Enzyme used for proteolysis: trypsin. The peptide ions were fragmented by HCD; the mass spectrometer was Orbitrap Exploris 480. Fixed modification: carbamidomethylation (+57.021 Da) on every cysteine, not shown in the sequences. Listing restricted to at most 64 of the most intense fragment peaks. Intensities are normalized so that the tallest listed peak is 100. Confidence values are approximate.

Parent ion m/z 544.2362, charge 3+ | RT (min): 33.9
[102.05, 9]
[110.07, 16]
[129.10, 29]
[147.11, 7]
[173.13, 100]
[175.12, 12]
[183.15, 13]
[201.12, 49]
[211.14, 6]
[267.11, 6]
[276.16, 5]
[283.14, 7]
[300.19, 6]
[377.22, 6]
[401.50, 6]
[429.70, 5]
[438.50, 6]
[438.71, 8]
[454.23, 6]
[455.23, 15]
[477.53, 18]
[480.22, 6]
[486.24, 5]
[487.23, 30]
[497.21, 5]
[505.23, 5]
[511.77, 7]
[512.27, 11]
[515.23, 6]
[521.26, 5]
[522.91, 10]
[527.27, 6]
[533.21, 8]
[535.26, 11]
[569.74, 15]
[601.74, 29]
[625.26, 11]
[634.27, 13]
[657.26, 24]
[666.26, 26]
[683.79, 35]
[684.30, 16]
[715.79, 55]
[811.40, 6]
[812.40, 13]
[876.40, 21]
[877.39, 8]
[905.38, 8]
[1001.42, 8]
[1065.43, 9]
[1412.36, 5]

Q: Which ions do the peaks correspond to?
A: 175.12 = y1 +R, 276.16 = y2 +T, 377.22 = y3 +T, 905.38 = y7, 533.21 = y8^2 +C, 601.74 = y9^2 +H, 666.26 = y10^2 +E, 715.79 = y11^2 +V, 477.53 = y11^3, 515.23 = y12^3 +L, 201.12 = b2 +SL, 300.19 = b3 +V, 569.74 = y9-CH4SO^2, 657.26 = y10-H2O^2, 683.79 = y11-CH4SO^2, 173.13 = a2, 267.11 = internal-EH, 102.05 = immonium E, 110.07 = immonium H

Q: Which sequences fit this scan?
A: SLVEHCHEM(ox)DTTR (prob. 0.99)